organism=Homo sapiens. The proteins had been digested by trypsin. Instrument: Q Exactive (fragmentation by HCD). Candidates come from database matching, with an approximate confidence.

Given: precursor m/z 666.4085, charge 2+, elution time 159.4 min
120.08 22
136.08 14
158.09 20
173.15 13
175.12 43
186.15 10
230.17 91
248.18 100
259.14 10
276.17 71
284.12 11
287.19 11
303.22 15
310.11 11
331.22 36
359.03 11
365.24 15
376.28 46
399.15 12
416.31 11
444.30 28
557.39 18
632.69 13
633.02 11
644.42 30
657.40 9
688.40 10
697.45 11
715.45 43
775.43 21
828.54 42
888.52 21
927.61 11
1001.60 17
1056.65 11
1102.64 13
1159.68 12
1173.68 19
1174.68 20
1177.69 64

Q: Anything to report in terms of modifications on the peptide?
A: Yes, it carries a TMT 6/10/11-plex tag on the N-terminus.

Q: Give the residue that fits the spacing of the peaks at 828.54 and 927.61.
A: The interval measures 99.07 and matches valine (V), residue mass 99.07.

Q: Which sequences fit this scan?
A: {"(+229.16)-TLLSALVETR": "high, 99%"}

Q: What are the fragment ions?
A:
ion	m/z
y1	175.12
y2	276.17
y6	688.40
y7	775.43
y8	888.52
y9	1001.60
b1	331.22
b2	444.30
b3	557.39
b4	644.42
b5	715.45
b6	828.54
b7	927.61
b8	1056.65
y1-NH3	158.09
y2-NH3	259.14
b5-H2O	697.45
a1	303.22
a2	416.31
p-H2O++	657.40
cleaved tag	230.17

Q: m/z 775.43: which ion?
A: m/z 775.43, ion y7, the last 7 residues (SALVETR), charge 1+.

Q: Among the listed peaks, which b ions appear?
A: b1, b2, b3, b4, b5, b6, b7 and b8.

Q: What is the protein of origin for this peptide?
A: Alpha-1-antichymotrypsin (SERPINA3, P01011), residues 381 to 390.

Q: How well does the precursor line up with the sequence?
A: Theoretical m/z = 666.4084, thus error = +0.1 ppm.